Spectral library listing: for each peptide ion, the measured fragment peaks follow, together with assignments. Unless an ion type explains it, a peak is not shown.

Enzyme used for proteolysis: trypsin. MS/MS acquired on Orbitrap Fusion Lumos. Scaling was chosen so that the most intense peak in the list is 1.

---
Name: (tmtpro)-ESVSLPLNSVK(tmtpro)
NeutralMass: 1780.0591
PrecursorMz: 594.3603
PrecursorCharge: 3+
mz: [305.215,325.186,412.219,434.256,451.319,472.790,481.304,521.289,550.387,602.347,619.410,620.356,637.419,689.378,707.388,733.449,734.436,751.461,792.473,802.462,820.471,864.545]
i: [0.140,0.202,0.062,0.118,1.000,0.084,0.105,0.167,0.264,0.063,0.108,0.304,0.296,0.543,0.797,0.082,0.132,0.373,0.143,0.294,0.622,0.067]
ion: ["tag ion","internal PLN","internal PLNS","b1","y1","y6-NH3++","y6++","b2","y2","b3-H2O","y3-H2O","b3","y3","b4-H2O","b4","y4-H2O","y4-NH3","y4","a5","b5-H2O","b5","y5"]
Estimated probability: 0.99

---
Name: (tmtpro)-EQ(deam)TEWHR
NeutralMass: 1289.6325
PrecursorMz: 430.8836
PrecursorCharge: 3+
mz: [110.071,241.119,305.215,434.257,498.258,563.301,609.289,627.301,636.350,646.339,664.347,728.347,793.392,857.393]
i: [1.000,0.116,0.501,0.695,0.628,0.389,0.131,0.282,0.068,0.125,0.163,0.165,0.104,0.115]
ion: ["imm. H","y3-NH3++","tag ion","b1","y3","b2","y4-H2O","y4","a3","b3-H2O","b3","y5","b4","y6"]
Estimated probability: 0.95

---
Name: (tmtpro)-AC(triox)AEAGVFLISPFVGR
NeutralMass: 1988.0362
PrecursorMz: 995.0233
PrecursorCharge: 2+
mz: [120.081,175.119,232.140,245.128,305.214,314.183,331.208,332.160,344.196,348.256,376.251,431.229,478.277,527.245,558.302,570.287,575.329,598.282,644.353,662.361,727.325,775.446,798.361,855.382,888.530,1035.597,1134.667,1191.687,1262.724,1373.759,1391.768,1462.803]
i: [0.018,0.054,0.135,0.035,0.083,0.020,0.044,0.040,0.029,0.149,1.000,0.024,0.020,0.590,0.062,0.082,0.305,0.495,0.025,0.499,0.293,0.146,0.114,0.060,0.138,0.247,0.067,0.338,0.255,0.039,0.278,0.202]
ion: ["imm. F","y1","y2","internal PF","tag ion","y3-NH3","y3","internal SPF","internal PFV","a1","b1","internal SPFV","y4","b2","y5-NH3","a3","y5","b3","y6-H2O","y6","b4","y7","b5","b6","y8","y9","y10","y11","y12","y13-H2O","y13","y14"]
Estimated probability: 0.90